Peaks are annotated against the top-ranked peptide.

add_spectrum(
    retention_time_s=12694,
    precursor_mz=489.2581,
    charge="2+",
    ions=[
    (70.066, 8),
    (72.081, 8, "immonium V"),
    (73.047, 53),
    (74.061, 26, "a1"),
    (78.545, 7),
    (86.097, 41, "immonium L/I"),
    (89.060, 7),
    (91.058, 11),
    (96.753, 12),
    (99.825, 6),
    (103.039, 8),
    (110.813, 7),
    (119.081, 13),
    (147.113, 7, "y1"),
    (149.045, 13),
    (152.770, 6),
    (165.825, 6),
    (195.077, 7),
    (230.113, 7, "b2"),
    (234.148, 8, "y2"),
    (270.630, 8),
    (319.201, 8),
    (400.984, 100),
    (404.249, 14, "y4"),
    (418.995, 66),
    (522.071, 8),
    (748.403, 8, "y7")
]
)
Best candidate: TQC(+57.02)ALVASK
How sure: 98%
Also possible: n/a
Modified residues: carbamidomethylation on C3; Molecular formula: C40H72N12O14S; Calculated mass: 976.5012 Da; Observed mass: 976.502 Da; Order not shown by the fragments: T1-Q2, C3-L5, V6-A7

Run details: Sample: Trichoplax sp. H2. Experimental condition: material: whole animals. Proteins were subjected to digestion with trypsin. The measurements used Q Exactive as the mass spectrometer and HCD for fragmentation.